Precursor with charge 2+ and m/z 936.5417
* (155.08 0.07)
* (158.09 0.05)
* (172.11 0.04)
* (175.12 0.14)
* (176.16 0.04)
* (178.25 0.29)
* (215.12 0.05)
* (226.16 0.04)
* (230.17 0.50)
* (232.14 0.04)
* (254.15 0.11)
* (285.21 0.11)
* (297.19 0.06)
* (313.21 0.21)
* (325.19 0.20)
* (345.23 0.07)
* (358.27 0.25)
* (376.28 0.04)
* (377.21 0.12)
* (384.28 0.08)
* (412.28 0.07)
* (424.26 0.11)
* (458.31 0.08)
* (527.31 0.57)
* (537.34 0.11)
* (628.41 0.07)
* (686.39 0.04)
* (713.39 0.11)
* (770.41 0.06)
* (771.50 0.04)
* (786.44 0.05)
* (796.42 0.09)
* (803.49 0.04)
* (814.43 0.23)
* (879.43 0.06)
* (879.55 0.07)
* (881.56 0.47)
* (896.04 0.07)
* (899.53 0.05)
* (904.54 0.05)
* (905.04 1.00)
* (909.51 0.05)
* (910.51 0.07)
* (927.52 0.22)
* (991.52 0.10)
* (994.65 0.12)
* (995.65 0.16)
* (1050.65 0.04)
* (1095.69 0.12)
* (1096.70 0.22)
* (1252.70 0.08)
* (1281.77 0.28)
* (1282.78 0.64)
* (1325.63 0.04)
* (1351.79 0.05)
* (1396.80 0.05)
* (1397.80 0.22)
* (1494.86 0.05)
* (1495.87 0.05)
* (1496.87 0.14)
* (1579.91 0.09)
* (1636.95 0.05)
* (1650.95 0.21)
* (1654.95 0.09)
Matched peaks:
m/z 175.12: y1 +R
m/z 232.14: y2 +G
m/z 345.23: y3 +L
m/z 458.31: y4 +I
m/z 628.41: y6 +AV
m/z 881.56: y9 +PGV
m/z 994.65: y10 +I
m/z 1095.69: y11 +T
m/z 1281.77: y12 +W
m/z 1396.80: y13 +D
m/z 1495.87: y14 +V
m/z 377.21: b1 +(tmt)-M(ox)
m/z 991.52: b6
m/z 158.09: y1-NH3
m/z 215.12: y2-NH3
m/z 412.28: b2-CH4SO
m/z 527.31: b3-CH4SO
m/z 713.39: b4-CH4SO
m/z 814.43: b5-CH4SO
m/z 927.52: b6-CH4SO
m/z 904.54: parent-CH4SO++
m/z 254.15: int(PGV)
m/z 325.19: int(PGVA)
m/z 424.26: int(PGVAV)
m/z 537.34: int(PGVAVI)
m/z 230.17: whole tag
Best candidate: (tmt)-M(ox)VDWTIPGVAVILGR
Estimated confidence: 99%
Modified residues: a TMT 6/10/11-plex tag on the N-terminus and oxidation on M1 | Formula: C83[13C]4H143N20[15N]O22S | Mass error: +7.8 ppm | Intensity explained: 45% | Cleavages seen: 11 of 14 | Protein match: CO-methylating acetyl-CoA synthase (Dhaf_2797, B8FXA2) | Residues: 145-159 | Species: Desulfitobacterium hafniense | Precursor neutral mass: 1871.069 Da | Residues the ladder does not order: P7-V9, A10-V11

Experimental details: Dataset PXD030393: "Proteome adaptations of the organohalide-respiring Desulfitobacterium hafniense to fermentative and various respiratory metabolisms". Organism of origin: Desulfitobacterium hafniense DCB-2. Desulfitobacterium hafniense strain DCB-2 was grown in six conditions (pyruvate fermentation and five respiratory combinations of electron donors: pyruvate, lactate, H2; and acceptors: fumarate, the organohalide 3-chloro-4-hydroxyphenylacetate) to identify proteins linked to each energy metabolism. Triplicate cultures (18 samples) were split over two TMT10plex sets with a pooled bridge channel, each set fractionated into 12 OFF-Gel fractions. Enzyme used for proteolysis: trypsin. The fragmentation method was HCD, and the measurements were made on Orbitrap Fusion Lumos.